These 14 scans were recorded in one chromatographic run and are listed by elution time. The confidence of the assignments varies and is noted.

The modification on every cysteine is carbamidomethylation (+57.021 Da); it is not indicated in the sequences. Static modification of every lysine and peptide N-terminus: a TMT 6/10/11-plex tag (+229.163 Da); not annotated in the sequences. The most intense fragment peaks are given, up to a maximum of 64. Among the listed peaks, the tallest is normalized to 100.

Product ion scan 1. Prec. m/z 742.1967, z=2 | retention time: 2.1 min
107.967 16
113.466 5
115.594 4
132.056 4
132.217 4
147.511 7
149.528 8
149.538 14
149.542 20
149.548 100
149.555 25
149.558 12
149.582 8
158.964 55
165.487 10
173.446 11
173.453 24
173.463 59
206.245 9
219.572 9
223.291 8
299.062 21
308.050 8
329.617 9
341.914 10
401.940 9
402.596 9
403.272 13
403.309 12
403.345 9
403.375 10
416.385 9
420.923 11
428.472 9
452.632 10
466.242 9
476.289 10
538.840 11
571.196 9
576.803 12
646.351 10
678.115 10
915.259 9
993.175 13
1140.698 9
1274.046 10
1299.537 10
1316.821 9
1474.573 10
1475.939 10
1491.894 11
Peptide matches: unidentified

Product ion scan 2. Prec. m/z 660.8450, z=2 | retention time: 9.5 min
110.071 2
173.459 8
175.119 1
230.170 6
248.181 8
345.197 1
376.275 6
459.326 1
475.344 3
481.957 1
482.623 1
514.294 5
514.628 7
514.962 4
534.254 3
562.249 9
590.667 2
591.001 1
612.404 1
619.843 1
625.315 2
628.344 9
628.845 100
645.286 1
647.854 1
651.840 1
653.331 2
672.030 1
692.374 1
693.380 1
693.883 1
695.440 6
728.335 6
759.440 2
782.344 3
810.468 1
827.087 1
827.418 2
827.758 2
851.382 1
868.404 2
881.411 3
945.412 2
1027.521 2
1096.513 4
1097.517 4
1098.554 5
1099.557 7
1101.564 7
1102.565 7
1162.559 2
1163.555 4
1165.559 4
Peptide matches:
1. GCDM(ox)HVK, 90%
Molecular formula: C49[13C]8H95N13[15N]2O16S2
Theoretical neutral mass: 1319.6732 Da
Fragment annotation: 110.07 (H immonium), 230.17 (whole tag), 376.28 (y1), 475.34 (y2), 534.25 (a3), 562.25 (b3), 612.40 (y3), 628.85 (precursor-64^2), 645.29 (b4-64), 651.84 (precursor-18^2), 695.44 (y4-64), 759.44 (y4), 782.34 (b5-64), 810.47 (y5-64), 881.41 (b6-64), 945.41 (b6)

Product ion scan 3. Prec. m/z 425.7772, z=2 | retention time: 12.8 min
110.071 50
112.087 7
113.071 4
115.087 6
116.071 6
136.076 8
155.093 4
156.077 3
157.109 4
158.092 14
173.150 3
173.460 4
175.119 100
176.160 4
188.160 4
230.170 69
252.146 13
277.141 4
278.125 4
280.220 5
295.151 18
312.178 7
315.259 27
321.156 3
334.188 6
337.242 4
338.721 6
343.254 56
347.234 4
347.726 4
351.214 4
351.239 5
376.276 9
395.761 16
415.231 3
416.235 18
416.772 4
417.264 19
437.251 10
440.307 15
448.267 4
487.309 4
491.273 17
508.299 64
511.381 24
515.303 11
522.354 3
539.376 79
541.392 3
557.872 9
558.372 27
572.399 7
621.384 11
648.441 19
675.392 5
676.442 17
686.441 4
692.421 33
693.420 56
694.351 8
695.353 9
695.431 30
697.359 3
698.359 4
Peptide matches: no reliable match

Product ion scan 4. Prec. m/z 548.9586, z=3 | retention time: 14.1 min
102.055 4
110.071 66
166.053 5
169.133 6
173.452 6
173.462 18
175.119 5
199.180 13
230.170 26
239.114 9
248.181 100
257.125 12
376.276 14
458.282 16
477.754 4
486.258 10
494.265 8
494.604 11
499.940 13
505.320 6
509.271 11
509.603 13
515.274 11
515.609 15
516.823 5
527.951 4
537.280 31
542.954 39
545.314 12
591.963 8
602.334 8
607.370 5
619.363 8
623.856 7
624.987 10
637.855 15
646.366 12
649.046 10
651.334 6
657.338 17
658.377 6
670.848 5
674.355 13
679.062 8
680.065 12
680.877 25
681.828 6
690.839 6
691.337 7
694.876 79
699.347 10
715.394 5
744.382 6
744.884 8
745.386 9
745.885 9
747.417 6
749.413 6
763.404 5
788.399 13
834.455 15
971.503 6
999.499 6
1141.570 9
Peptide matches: no reliable match

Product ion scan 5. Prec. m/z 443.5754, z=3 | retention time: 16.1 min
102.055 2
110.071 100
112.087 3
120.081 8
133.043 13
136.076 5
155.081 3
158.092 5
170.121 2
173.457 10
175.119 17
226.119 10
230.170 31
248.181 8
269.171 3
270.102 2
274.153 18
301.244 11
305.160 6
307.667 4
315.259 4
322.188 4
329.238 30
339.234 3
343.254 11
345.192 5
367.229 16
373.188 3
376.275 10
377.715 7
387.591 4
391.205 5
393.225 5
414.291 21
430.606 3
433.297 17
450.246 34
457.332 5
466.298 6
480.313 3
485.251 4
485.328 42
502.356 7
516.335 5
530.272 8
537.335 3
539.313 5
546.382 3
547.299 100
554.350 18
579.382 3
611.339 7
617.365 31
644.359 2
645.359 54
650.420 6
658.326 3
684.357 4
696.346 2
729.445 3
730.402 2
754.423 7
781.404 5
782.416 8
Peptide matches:
1. LAACHPGAFR, 99%
Molecular formula: C56[13C]4H94N17[15N]O14S
Theoretical neutral mass: 1327.7022 Da
Fragment annotation: 110.07 (H immonium), 112.09 (R-17 immonium), 120.08 (F immonium), 133.04 (C(cam) immonium), 155.08 (int(PG)), 158.09 (y1-17), 175.12 (y1), 226.12 (int(PGA)), 230.17 (whole tag), 274.15 (y5^2), 305.16 (y2-17), 315.26 (a1), 322.19 (y2), 343.25 (b1), 373.19 (int(PGAF)), 393.23 (y3), 414.29 (b2), 450.25 (y4), 457.33 (a3), 485.33 (b3), 530.27 (y5-17), 547.30 (y5), 617.37 (a4), 645.36 (b4), 684.36 (y6), 754.42 (a5), 782.42 (b5)

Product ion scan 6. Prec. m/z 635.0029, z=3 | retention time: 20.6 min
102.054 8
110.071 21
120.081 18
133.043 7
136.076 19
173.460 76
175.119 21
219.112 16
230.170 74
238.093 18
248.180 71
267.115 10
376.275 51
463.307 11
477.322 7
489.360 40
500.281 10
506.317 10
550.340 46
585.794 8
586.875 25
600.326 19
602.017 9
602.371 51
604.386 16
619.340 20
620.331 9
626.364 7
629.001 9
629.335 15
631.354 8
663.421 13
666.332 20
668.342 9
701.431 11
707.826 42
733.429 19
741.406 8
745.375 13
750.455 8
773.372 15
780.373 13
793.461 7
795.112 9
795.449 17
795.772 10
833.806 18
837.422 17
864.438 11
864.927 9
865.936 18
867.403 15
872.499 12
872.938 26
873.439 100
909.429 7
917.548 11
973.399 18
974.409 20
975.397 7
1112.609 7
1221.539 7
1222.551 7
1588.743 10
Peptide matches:
1. GYSENSFREDLK, 95%
Molecular formula: C78[13C]8H133N19[15N]2O27
Theoretical neutral mass: 1901.9889 Da
Fragment annotation: 102.05 (E immonium), 120.08 (F immonium), 136.08 (Y immonium), 230.17 (whole tag), 376.28 (y1), 489.36 (y2), 585.79 (b8^2), 604.39 (y3), 619.34 (y8^2), 629.00 (precursor-18^3), 629.34 (precursor-18^3 iso1), 666.33 (b4), 707.83 (b10^2), 733.43 (y4), 780.37 (b5), 867.40 (b6), 872.50 (y5-17)

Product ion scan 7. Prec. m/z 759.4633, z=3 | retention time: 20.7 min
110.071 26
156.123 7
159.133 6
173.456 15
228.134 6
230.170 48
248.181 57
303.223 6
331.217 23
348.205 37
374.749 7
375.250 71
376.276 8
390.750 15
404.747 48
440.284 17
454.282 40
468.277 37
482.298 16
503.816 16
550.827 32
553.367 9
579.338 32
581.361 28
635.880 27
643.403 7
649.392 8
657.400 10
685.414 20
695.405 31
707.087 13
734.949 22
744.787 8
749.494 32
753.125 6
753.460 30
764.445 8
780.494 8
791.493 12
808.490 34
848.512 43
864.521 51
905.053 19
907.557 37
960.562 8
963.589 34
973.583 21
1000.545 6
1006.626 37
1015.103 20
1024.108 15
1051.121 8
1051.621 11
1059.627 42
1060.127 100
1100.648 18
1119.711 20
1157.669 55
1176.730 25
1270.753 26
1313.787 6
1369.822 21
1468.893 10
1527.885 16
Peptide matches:
1. LHSLQVLVLSNNALRTLR, 20%
2. LHSLQVVLLSNNALRTLR, 10%
3. something else, 70%
Fragment annotation, assuming the first: 110.07 (H immonium), 230.17 (whole tag), 404.75 (b5^2), 440.28 (int(QVLV)), 454.28 (b6^2), 579.34 (y10^2), 685.41 (y12^2), 734.95 (y13^2), 753.46 (precursor-18^3), 780.49 (a5), 808.49 (b5), 907.56 (b6), 1051.62 (b17^2), 1119.71 (b8), 1157.67 (y10), 1369.82 (y12), 1468.89 (y13)

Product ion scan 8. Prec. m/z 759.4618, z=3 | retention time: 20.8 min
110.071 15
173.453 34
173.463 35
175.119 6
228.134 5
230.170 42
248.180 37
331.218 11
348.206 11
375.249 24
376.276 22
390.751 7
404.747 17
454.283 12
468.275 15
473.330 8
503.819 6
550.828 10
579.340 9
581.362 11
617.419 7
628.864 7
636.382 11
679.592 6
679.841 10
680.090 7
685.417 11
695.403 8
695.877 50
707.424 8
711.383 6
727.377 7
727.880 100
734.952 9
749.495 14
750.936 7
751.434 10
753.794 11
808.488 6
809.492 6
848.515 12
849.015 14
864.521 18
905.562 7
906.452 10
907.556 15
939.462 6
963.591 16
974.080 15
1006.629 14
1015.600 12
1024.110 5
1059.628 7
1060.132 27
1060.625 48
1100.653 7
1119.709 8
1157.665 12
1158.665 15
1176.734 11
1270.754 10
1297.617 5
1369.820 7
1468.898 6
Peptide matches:
1. LHSLQVLVLSNNALRTLR, 40%
2. something else, 60%
Fragment annotation: 110.07 (H immonium), 175.12 (y1), 230.17 (whole tag), 404.75 (b5^2), 454.28 (b6^2), 579.34 (y10^2), 685.42 (y12^2), 734.95 (y13^2), 753.79 (precursor-17^3), 808.49 (b5), 809.49 (b5 iso1), 907.56 (b6), 1119.71 (b8), 1157.67 (y10), 1158.67 (y10 iso1), 1369.82 (y12), 1468.90 (y13)

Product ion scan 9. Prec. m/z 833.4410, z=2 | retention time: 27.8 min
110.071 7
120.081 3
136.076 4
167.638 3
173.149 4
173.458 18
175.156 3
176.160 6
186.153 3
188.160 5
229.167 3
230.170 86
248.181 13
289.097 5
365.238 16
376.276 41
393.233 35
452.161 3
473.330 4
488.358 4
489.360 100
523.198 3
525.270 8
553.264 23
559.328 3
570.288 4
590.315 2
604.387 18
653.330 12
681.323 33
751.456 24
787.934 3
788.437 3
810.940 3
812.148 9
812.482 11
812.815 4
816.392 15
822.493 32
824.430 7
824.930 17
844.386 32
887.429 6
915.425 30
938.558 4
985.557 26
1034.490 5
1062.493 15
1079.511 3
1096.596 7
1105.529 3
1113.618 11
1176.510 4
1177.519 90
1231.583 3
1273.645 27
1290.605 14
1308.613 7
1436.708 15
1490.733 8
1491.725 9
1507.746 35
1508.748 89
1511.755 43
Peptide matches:
1. YCQYAFDLK, 99%
Molecular formula: C72[13C]8H118N14[15N]2O20S
Theoretical neutral mass: 1664.8638 Da
Fragment annotation: 120.08 (F immonium), 136.08 (Y immonium), 230.17 (whole tag), 289.10 (int(CQ)), 365.24 (a1), 376.28 (y1), 393.23 (b1), 452.16 (int(CQY)), 489.36 (y2), 523.20 (int(CQYA)), 525.27 (a2), 553.26 (b2), 604.39 (y3), 653.33 (a3), 681.32 (b3), 751.46 (y4), 816.39 (a4), 822.49 (y5), 824.43 (precursor-18^2), 824.93 (precursor-17^2), 844.39 (b4), 887.43 (a5), 915.43 (b5), 985.56 (y6), 1062.49 (b6), 1096.60 (y7-17), 1113.62 (y7), 1177.52 (b7), 1273.65 (y8), 1290.61 (b8)

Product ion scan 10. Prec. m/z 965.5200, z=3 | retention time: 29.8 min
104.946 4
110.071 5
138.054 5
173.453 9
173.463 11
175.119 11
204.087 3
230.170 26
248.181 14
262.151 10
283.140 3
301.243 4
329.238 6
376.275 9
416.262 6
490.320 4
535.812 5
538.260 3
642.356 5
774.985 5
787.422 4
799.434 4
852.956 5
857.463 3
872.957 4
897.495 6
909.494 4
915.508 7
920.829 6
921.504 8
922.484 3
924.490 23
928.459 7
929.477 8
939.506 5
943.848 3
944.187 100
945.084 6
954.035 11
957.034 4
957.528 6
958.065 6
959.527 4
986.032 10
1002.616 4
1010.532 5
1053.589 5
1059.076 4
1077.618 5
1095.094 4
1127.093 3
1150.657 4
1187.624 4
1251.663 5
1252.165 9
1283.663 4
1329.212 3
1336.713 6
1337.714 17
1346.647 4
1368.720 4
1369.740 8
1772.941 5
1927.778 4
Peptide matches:
1. VQQELSRPGMLEM(ox)LLPGQPEAVAR, 85%
2. something else, 15%
Molecular formula: C122[13C]4H213N34[15N]O38S2
Theoretical neutral mass: 2893.5357 Da
Fragment annotation: 175.12 (y1), 230.17 (whole tag), 283.14 (int(PGQ)), 301.24 (a1), 329.24 (b1), 416.26 (y4), 535.81 (b7^2), 642.36 (y6), 799.43 (b12^2), 872.96 (b13^2), 897.50 (b6-17), 924.49 (y9), 944.19 (precursor-64^3), 959.53 (precursor-18^3), 986.03 (b15^2), 1053.59 (b7-17), 1127.09 (b18^2), 1150.66 (y11), 1251.66 (y23-64^2), 1252.17 (y23-64^2 iso1), 1283.66 (y23^2), 1337.71 (b10-18)

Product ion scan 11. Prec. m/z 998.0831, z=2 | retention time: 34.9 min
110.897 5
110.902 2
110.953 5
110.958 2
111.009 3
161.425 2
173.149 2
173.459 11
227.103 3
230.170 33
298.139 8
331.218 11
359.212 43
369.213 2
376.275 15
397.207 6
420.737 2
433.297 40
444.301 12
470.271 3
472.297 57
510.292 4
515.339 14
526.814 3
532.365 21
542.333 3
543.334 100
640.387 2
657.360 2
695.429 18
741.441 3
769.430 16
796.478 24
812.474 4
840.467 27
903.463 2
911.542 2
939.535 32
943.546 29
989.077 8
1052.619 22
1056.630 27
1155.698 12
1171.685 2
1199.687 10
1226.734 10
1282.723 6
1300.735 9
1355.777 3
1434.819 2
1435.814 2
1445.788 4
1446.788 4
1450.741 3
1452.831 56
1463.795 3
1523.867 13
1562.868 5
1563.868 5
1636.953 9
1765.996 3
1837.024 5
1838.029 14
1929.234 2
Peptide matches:
1. ELAPEAVLFTYVGK, 99%
Molecular formula: C89[13C]8H153N17[15N]2O25
Theoretical neutral mass: 1994.1494 Da
Fragment annotation: 227.10 (int(PE)), 230.17 (whole tag), 298.14 (int(APE)), 331.22 (a1), 359.21 (b1), 376.28 (y1), 397.21 (int(PEAV)), 433.30 (y2), 444.30 (a2), 472.30 (b2), 510.29 (int(PEAVL)), 515.34 (a3), 532.37 (y3), 543.33 (b3), 640.39 (b4), 657.36 (int(PEAVLF)), 695.43 (y4), 769.43 (b5), 796.48 (y5), 812.47 (a6), 840.47 (b6), 911.54 (a7), 939.54 (b7), 943.55 (y6), 989.08 (precursor-18^2), 1052.62 (b8), 1056.63 (y7), 1155.70 (y8), 1171.69 (a9), 1199.69 (b9), 1226.73 (y9), 1282.72 (b10-18), 1300.74 (b10), 1355.78 (y10), 1434.82 (y11-18), 1435.81 (y11-17), 1445.79 (b11-18), 1446.79 (b11-18 iso1), 1452.83 (y11), 1463.80 (b11), 1523.87 (y12), 1562.87 (b12), 1563.87 (b12 iso1), 1636.95 (y13)

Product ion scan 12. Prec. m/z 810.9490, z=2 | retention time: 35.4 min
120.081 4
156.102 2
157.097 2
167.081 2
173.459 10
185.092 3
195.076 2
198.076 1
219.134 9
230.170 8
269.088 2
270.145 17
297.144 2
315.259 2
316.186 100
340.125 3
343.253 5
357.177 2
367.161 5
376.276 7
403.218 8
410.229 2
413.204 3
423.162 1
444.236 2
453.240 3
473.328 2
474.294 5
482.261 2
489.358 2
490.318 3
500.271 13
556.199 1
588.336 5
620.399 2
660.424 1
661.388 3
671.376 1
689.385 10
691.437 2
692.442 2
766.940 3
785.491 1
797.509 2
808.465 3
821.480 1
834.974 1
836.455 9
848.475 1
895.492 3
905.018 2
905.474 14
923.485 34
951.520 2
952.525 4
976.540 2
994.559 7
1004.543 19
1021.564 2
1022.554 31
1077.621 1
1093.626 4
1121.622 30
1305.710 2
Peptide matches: unknown

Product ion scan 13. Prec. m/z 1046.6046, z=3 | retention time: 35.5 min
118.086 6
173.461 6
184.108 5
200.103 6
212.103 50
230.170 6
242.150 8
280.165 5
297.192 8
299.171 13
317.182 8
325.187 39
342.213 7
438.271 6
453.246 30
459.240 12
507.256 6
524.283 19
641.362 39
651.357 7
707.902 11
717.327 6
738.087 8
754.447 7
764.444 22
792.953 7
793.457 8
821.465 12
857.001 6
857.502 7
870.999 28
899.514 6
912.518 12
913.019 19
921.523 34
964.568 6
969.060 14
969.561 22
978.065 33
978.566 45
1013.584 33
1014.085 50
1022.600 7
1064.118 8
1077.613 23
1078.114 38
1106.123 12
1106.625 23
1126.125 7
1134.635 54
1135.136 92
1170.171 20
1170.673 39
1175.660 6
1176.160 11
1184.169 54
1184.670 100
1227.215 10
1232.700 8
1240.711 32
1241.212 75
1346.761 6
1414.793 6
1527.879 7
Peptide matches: none found

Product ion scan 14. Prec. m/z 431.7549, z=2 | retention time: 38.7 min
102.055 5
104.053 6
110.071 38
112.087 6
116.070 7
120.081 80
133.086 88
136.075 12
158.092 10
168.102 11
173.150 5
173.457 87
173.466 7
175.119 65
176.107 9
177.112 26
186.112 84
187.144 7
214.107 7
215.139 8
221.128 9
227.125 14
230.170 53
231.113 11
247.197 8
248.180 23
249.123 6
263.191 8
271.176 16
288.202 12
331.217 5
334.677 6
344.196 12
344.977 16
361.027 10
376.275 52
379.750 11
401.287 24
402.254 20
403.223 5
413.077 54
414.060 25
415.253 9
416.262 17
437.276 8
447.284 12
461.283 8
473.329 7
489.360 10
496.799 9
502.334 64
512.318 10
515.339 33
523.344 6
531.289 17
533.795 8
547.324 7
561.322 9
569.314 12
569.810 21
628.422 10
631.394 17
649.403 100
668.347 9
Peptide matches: unidentified

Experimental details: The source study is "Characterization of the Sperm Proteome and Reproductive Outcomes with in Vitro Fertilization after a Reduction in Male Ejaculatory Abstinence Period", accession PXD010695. Organism of origin: Homo sapiens. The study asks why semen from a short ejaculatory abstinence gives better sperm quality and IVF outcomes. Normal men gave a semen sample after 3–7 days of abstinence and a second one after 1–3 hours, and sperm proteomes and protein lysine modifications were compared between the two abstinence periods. Sample conditions: material: sperm from semen; clinical group: normal. The digestion used trypsin. Spectra were acquired by HCD fragmentation; the instrument was Orbitrap Fusion.